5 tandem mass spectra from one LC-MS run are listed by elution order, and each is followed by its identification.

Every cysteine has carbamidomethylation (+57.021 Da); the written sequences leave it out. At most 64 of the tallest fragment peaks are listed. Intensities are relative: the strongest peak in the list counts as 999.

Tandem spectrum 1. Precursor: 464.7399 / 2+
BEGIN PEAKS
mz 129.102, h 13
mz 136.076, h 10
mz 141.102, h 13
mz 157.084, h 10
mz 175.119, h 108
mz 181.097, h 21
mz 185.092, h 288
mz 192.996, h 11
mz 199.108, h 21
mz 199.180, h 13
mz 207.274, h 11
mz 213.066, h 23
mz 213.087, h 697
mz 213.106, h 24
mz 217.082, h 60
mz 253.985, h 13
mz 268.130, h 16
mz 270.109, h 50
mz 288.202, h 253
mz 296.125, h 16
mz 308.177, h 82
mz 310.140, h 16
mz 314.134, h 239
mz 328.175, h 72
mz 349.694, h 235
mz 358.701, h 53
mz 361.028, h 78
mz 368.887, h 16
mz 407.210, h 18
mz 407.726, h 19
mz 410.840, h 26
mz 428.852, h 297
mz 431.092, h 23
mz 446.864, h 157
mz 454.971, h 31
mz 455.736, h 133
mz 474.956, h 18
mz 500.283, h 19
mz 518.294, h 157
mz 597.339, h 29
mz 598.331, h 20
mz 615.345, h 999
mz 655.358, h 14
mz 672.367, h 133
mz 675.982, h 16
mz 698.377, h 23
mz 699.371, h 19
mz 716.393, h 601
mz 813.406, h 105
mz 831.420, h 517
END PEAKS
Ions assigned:
175.119  y1
181.097  internal TP-H2O
185.092  a2
199.108  internal TP
213.087  b2
217.082  internal DT
288.202  y2
296.125  b3-H2O
308.177  y5^2+
314.134  b3
349.694  y6-H2O^2+
358.701  y6^2+
407.210  y7-H2O^2+
455.736  precursor-H2O^2+
500.283  y4-H2O
518.294  y4
597.339  y5-H2O
615.345  y5
698.377  y6-H2O
699.371  y6-NH3
716.393  y6
813.406  y7-H2O
831.420  y7
Ranked matches:
1. PDTPTELR (secure, 99%)
Protein match: Maleylacetoacetate isomerase (GSTZ1, O43708)
Measured neutral mass: 927.465 Da

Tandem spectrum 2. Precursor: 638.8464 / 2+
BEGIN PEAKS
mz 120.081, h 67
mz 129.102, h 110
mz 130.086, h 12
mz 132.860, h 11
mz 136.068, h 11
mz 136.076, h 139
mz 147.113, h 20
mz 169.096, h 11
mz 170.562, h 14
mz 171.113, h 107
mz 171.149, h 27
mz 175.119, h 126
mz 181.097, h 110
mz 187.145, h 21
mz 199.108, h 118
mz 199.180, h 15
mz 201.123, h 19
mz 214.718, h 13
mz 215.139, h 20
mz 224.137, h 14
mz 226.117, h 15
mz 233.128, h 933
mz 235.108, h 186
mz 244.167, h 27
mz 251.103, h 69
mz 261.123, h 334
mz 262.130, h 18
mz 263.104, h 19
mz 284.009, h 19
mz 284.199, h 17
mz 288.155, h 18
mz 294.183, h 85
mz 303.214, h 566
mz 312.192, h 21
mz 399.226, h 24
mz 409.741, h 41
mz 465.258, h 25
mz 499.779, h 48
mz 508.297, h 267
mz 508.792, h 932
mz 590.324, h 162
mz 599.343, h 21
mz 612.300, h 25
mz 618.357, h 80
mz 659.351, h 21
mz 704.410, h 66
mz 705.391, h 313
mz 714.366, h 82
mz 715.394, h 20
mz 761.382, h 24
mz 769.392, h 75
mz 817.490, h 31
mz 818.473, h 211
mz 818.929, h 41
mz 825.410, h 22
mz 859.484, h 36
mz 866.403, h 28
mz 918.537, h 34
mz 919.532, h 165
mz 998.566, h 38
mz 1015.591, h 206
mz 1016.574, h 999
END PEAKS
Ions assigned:
136.076  Y immonium
171.113  internal PT-CO
175.119  y1
181.097  internal PT-H2O
187.145  internal TI-CO
199.108  internal PT
201.123  internal IS
215.139  internal TI
233.128  a2
261.123  b2
288.155  internal ISS
294.183  internal PTI-H2O
303.214  y2
312.192  internal PTI
399.226  internal PTIS
409.741  y7^2+
508.792  y9^2+
590.324  y10^2+
599.343  internal PTISSI
618.357  y5
705.391  y6
818.473  y7
919.532  y8
998.566  y9-H2O
1016.574  y9
Ranked matches:
1. PYPTISSIN(+0.98)KR (secure, 99%)
Protein match: Maleylacetoacetate isomerase (GSTZ1, O43708)
Measured neutral mass: 1275.678 Da

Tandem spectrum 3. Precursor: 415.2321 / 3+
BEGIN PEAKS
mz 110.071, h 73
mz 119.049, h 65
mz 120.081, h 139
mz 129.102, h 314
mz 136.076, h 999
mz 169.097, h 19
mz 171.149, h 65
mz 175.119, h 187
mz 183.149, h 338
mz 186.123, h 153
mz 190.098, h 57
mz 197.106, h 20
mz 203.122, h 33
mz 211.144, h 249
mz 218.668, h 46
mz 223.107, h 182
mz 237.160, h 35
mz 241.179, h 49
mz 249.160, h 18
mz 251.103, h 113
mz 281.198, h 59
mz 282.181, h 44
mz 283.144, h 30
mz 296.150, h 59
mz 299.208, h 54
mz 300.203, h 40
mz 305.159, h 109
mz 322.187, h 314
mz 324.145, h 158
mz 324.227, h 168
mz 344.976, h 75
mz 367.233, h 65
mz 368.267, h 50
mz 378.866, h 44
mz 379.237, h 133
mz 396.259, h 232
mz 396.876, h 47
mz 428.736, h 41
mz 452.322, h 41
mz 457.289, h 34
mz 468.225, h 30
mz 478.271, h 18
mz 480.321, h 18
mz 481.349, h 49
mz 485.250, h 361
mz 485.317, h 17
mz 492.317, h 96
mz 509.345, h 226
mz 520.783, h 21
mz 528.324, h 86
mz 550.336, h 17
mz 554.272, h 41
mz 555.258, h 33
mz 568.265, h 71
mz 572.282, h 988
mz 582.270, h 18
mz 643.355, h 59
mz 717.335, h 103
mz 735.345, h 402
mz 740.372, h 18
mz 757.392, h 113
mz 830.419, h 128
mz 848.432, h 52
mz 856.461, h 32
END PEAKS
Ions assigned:
120.081  F immonium
136.076  Y immonium
169.097  b2-NH3
175.119  y1
183.149  internal PI-CO
186.123  b2
211.144  internal PI
223.107  internal YS-CO
251.103  internal YS
305.159  y2-NH3
322.187  y2
324.227  internal PIL
368.267  a4
379.237  b4-NH3
396.259  b4
452.322  internal KPIL
468.225  y3-NH3
481.349  a5
485.250  y3
492.317  b5-NH3
509.345  b5
520.783  y8-H2O^2+
554.272  y4-H2O
555.258  y4-NH3
572.282  y4
717.335  y5-H2O
735.345  y5
830.419  y6-H2O
848.432  y6
Ranked matches:
1. GKPILYSYFR (probable, 95%)
Protein match: Maleylacetoacetate isomerase (GSTZ1, O43708)
Measured neutral mass: 1242.674 Da

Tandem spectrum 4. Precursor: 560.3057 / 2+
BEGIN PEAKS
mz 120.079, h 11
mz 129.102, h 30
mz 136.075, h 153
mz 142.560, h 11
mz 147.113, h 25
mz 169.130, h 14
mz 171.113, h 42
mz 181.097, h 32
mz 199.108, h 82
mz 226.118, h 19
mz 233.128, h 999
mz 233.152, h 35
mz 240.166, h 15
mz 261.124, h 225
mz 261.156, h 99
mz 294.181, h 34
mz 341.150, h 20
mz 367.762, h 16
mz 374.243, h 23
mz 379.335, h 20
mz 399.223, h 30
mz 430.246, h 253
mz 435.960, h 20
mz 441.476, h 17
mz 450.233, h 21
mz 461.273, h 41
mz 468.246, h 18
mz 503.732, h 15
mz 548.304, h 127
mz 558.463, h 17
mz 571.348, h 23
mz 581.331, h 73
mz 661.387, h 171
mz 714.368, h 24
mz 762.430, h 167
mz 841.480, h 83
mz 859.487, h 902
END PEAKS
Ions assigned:
129.102  y1-H2O
136.075  Y immonium
147.113  y1
171.113  internal PT-CO
181.097  internal PT-H2O
199.108  internal PT
233.128  a2
261.124  b2
261.156  y2
374.243  y3
399.223  internal PTIS
430.246  y8^2+
461.273  y4
548.304  y5
661.387  y6
762.430  y7
841.480  y8-H2O
859.487  y8
Ranked matches:
1. PYPTISSINK (secure, 99%)
Protein match: Maleylacetoacetate isomerase (GSTZ1, O43708)
Measured neutral mass: 1118.597 Da

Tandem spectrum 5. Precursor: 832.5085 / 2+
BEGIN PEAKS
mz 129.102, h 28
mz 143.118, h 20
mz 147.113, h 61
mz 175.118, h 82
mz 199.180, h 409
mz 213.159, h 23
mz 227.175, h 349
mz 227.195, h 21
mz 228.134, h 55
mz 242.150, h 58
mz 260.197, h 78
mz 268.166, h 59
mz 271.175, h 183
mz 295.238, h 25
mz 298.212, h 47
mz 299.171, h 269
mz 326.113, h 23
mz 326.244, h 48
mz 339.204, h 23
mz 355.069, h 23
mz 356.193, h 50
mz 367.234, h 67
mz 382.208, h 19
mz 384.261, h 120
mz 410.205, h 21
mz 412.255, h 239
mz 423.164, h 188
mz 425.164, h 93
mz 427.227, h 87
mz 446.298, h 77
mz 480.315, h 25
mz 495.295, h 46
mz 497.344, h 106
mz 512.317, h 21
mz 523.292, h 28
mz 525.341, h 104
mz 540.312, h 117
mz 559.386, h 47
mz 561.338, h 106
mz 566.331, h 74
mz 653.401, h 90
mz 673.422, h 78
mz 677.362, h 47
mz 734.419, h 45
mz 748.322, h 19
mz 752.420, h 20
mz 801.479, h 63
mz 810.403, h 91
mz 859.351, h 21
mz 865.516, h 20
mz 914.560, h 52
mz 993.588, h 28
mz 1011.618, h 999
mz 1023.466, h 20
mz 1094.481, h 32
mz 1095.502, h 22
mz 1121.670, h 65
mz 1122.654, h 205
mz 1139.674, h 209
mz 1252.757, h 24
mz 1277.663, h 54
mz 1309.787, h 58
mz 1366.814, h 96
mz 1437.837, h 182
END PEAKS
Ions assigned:
129.102  y1-H2O
147.113  y1
199.180  a2
213.159  internal VL
227.175  b2
228.134  internal NL
242.150  internal IQ
260.197  y2
298.212  b3
299.171  internal GIQ
339.204  internal IQP
356.193  internal LQN
384.261  a5
412.255  b5
446.298  y4
497.344  a6
525.341  b6
559.386  y5
561.338  y10-H2O^2+
566.331  internal PLQNL
653.401  b7
673.422  y6
801.479  y7
914.560  y8
1011.618  y9
1121.670  y10-H2O
1122.654  y10-NH3
1139.674  y10
1252.757  y11
1309.787  y12
1366.814  y13
1437.837  y14
Ranked matches:
1. LIAGGIQPLQNLSVLK (secure, 99%)
Protein match: Maleylacetoacetate isomerase (GSTZ1, O43708)
Measured neutral mass: 1663.002 Da

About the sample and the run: Sample: Homo sapiens. Ion dissociation was performed by HCD.